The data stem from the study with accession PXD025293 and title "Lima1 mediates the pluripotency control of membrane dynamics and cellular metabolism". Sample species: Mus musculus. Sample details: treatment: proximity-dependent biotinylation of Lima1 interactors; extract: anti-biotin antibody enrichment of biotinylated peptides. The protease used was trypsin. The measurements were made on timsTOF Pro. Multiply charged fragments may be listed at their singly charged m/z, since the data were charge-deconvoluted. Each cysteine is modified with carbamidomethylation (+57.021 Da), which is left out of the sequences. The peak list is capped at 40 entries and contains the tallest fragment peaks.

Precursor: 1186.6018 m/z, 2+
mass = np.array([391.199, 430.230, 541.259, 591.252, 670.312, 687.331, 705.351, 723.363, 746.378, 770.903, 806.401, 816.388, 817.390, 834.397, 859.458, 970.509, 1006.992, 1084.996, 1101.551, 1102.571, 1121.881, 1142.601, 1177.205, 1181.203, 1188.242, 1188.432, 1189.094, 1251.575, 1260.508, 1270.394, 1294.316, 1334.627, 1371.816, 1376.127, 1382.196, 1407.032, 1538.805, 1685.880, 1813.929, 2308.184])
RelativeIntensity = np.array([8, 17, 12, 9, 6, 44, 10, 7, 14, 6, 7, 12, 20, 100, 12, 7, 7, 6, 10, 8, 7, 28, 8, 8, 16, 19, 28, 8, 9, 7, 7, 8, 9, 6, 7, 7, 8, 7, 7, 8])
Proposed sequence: SQLTEQFPGIEPWLNQIM[Oxidation]PK, probability 90%
Formula: C108H166N26O32S
Calculated mass: 2371.1882 Da
Bonds covered: 9 of 19
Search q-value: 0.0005
From protein: Malignant T-cell-amplified sequence 2 (Mcts2, Q9CQ21)
Position in protein: 27-46
Organism: Mus musculus
Peak annotations: 391.20 [y3]; 746.38 [y6]; 859.46 [y7]; 1142.60 [y9]; 1538.81 [y13]; 1685.88 [y14]; 1813.93 [y15]; 430.23 [b4]; 687.33 [b6]; 834.40 [b7]; 1101.55 [b10]; 541.26 [b5-H2O]; 670.31 [b6-NH3]; 816.39 [b7-H2O]; 806.40 [a7]